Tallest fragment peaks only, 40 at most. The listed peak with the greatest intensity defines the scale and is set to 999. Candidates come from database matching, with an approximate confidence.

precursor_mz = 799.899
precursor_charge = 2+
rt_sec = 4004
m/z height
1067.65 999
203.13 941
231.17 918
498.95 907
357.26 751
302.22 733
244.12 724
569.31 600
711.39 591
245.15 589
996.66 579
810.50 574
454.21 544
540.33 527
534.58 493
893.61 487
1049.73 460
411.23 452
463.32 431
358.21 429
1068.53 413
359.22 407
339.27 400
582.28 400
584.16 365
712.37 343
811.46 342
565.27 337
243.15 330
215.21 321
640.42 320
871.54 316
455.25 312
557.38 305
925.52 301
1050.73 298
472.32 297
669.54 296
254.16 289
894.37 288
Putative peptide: QDLPGALDDAAVTEAL 99%
Mods: none
Share of listed intensity explained: 39%
Backbone bonds with an ion: 9 of 15
Organism: Arabidopsis thaliana
Specificity: one end was not made by the enzyme
Order not fixed by the main ion series: Q1-D2, G5-A6, L7-D8, V12-E14, A15-L16
Annotated peaks: y2 (203.13), b2 (244.12), b3-H2O (339.27), b3 (357.26), b4 (454.21), b6-NH3 (565.27), b6 (582.28), y14-H2O²⁺ (669.54), b8 (810.50), b8 M+1 (811.46), b9 (925.52), b10 (996.66), b11 (1067.65), b11 M+1 (1068.53)

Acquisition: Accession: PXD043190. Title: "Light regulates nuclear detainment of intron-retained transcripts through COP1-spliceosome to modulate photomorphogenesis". organism=Arabidopsis thaliana. Conditions of this sample: genotype: DCS4 overexpression (Flag tag); treatment: immunoprecipitation bait DCS4 (Flag tag). Enzymatic digestion was performed using trypsin. Fragmentation by HCD; spectra measured on Orbitrap Fusion. Fragment tolerance: 0.5 m/z.